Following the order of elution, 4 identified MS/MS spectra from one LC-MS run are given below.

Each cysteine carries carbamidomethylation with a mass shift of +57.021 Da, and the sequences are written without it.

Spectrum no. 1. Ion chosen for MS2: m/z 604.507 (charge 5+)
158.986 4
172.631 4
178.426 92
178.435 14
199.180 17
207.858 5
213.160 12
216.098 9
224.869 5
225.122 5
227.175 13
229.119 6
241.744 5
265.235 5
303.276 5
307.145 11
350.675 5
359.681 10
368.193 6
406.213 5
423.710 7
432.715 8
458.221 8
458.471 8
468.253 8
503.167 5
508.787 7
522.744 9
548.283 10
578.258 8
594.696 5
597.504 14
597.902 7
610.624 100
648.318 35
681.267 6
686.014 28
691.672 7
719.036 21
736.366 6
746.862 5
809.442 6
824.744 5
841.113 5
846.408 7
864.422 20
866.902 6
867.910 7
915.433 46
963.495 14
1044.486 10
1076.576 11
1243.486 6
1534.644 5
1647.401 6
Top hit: GGKYAATSQVLLPSKDVMQGTDEHVVCK
Confidence: 90%
Peak identities: 199.180 (int LL-CO), 213.160 (int VL), 216.098 (int SQ), 227.175 (int LL), 307.145 (y2), 359.681 (b8-H2O++), 406.213 (b4), 423.710 (b9-H2O++), 432.715 (b9++), 522.744 (y9++), 548.283 (b6), 578.258 (y10-NH3++), 610.624 (y16+++), 648.318 (y17+++), 686.014 (y18+++), 719.036 (y19+++), 736.366 (b8), 846.408 (b9-H2O), 864.422 (b9), 866.902 (y15++), 915.433 (y16++), 963.495 (b10), 1044.486 (y9), 1076.576 (b11)

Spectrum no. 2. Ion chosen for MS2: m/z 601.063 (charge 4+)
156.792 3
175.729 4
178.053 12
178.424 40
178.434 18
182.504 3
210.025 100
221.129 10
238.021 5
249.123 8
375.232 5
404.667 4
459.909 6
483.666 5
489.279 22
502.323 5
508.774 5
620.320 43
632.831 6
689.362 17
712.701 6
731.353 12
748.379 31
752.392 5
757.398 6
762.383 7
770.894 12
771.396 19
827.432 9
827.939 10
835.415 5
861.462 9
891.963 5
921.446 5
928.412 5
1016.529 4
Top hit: FTISRDNSKNTLYLQMNSLR
Confidence: 90%
Peak identities: 221.129 (a2), 249.123 (b2), 375.232 (y3), 459.909 (b12+++), 489.279 (y4), 620.320 (y5), 689.362 (b12++), 731.353 (y6-NH3), 748.379 (y6), 762.383 (b13-NH3++), 770.894 (b13++), 771.396 (b13++ 13C), 827.432 (b14++), 827.939 (b14++ 13C), 861.462 (y7), 921.446 (b8)

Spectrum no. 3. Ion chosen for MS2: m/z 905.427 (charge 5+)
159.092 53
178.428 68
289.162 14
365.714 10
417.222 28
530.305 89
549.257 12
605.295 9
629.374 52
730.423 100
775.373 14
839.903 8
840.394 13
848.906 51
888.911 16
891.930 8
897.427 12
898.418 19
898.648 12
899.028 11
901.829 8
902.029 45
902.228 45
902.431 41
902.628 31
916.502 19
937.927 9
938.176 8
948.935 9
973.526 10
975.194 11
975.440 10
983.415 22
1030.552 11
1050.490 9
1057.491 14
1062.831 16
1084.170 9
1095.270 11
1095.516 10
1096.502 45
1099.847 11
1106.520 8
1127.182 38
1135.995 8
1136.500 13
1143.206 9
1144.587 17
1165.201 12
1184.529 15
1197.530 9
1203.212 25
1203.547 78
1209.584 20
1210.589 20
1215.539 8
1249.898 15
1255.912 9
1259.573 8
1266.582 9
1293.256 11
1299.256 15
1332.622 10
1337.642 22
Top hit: KGGETSEMYLIQPDSSVKPYRVYCDMNTENGGWTVIQNR
Confidence: 90%
Peak identities: 159.092 (imm(W)), 289.162 (y2), 365.714 (y6++), 417.222 (y3), 530.305 (y4), 605.295 (b11++), 629.374 (y5), 730.423 (y6), 775.373 (b14++), 901.829 (precursor-H2O^5), 902.029 (precursor-NH3^5), 902.228 (precursor-NH3^5 13C), 902.431 (precursor-NH3^5 13C2), 902.628 (precursor-NH3^5 13C3), 916.502 (y7), 973.526 (y8), 983.415 (b9), 1030.552 (y9), 1050.490 (b27+++), 1062.831 (y27+++), 1084.170 (b28+++), 1096.502 (b10), 1127.182 (b29+++), 1143.206 (y29+++), 1144.587 (y10), 1165.201 (b30+++), 1203.212 (b32+++), 1203.547 (b32+++ 13C), 1209.584 (b11), 1210.589 (b11 13C), 1337.642 (b12)

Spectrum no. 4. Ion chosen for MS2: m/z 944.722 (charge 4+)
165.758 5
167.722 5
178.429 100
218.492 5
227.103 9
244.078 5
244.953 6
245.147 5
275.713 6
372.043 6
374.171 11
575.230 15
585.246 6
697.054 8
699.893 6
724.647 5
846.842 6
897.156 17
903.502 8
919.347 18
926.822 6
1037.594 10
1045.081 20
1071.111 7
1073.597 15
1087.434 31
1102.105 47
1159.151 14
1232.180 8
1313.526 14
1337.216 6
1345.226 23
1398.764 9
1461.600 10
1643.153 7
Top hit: YGPPCPSCPAPEFLGGPSVFLFPPKPKDTLM[Oxidation]ISR
Confidence: 90%
Peak identities: 227.103 (int PE), 374.171 (int PEF), 575.230 (b5), 697.054 (y18+++), 699.893 (y12++), 897.156 (y24+++), 903.502 (y15++), 919.347 (b8), 1045.081 (y18++), 1073.597 (y19++), 1087.434 (b10), 1102.105 (y20++), 1232.180 (y22++), 1313.526 (b12), 1345.226 (y24++), 1398.764 (y12)

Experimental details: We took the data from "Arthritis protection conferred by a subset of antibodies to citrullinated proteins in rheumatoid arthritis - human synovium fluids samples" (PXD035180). Species: Homo sapiens. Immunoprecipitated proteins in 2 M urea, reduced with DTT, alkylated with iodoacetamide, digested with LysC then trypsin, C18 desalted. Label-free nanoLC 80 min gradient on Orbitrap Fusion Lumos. Conditions of this sample: material: synovial fluid, immunoprecipitated; clinical group: rheumatoid arthritis. Cleavage enzyme: trypsin. Fragment spectra were generated by HCD and measured on Orbitrap Fusion Lumos.